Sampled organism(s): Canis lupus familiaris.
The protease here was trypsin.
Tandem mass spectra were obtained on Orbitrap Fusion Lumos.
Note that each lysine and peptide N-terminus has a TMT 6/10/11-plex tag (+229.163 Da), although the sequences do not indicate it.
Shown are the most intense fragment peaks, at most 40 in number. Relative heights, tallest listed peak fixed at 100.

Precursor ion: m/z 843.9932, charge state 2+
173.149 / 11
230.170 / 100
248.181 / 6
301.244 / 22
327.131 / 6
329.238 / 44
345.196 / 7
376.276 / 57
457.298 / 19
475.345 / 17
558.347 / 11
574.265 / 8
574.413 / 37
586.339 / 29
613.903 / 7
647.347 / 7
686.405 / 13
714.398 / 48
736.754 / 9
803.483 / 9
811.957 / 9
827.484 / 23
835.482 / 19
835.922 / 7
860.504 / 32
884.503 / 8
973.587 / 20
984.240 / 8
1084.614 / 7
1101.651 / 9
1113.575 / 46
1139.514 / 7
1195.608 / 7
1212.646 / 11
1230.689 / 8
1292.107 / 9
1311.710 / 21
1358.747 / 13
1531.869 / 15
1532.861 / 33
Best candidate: VQEQLGNDVVK
Certainty: 0.99
Chemical formula: C68[13C]8H129N17[15N]2O23 | Mass error: +0.0 ppm | Matched intensity: 81% | Cleavages seen: 9 of 10 | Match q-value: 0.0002 | Source protein: Phosphomannomutase (PMM2, A0A8C0MW77) | Protein positions: 57-67 | Neutral mass: 1685.972 Da
Assigned peaks: 230.170 (tag ion), 301.244 (a1), 329.238 (b1), 376.276 (y1), 457.298 (b2), 475.345 (y2), 558.347 (a3), 574.413 (y3), 586.339 (b3), 686.405 (a4), 714.398 (b4), 803.483 (y5), 827.484 (b5), 835.482 (precursor-NH3++), 860.504 (y6), 884.503 (b6), 973.587 (y7), 1084.614 (y8-NH3), 1101.651 (y8), 1113.575 (b8), 1195.608 (b9-NH3), 1212.646 (b9), 1230.689 (y9), 1311.710 (b10), 1358.747 (y10)